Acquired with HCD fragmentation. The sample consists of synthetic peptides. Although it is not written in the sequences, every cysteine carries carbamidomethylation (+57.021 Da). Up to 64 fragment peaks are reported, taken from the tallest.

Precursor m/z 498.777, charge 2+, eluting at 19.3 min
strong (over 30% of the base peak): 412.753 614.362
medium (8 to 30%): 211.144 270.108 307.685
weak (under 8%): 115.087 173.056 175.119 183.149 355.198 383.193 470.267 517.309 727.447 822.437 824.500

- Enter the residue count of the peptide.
  Length: 9 residues.

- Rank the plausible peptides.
  GDPLPVKDR
Estimated probability: 0.99
Alternatives: none close

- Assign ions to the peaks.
  412.753 y7^2; 614.362 y5; 270.108 b3; 307.685 y5^2; 211.144 internal-PL; 355.198 a4; 183.149 internal-PL-28; 383.193 b4; 824.500 y7; 175.119 y1; 727.447 y6; 173.056 b2; 470.267 y8^2; 517.309 y4; 822.437 b8

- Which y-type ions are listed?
  y1, y4, y5, y6, y7 and y8.

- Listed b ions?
  b2, b3, b4 and b8.

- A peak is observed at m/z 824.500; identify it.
  m/z 824.500 = y7; the last 7 residues (PLPVKDR), charge 1+.